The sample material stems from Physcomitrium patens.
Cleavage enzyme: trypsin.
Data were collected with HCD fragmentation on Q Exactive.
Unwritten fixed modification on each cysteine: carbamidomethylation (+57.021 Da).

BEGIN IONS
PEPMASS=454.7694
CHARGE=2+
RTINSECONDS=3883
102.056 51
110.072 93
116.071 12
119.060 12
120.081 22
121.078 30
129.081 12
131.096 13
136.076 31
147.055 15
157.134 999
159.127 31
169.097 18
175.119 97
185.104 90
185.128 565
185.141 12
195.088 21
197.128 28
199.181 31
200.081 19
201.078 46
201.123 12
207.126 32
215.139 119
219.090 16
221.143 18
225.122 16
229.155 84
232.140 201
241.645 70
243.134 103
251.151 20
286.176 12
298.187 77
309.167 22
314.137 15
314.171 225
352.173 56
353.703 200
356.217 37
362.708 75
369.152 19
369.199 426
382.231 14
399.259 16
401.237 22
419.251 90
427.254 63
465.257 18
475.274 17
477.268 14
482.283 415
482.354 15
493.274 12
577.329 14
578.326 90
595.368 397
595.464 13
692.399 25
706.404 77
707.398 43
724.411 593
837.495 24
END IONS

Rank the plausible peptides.
  ALELIHGR | 99%

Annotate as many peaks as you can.
102.056 is immonium E; 110.072 is immonium H; 157.134 is a2; 175.119 is y1; 185.128 is b2; 195.088 is internal HG; 215.139 is internal LE-CO; 225.122 is internal LE-H2O; 232.140 is y2; 241.645 is y4 2+; 243.134 is internal LE; 251.151 is internal IH; 286.176 is a3; 298.187 is y5 2+; 314.171 is b3; 352.173 is y3-NH3; 353.703 is y6-H2O 2+; 356.217 is internal LEL; 362.708 is y6 2+; 369.199 is y3; 399.259 is a4; 419.251 is y7 2+; 427.254 is b4; 465.257 is y4-NH3; 482.283 is y4; 493.274 is internal ELIH; 595.368 is y5; 706.404 is y6-H2O; 724.411 is y6; 837.495 is y7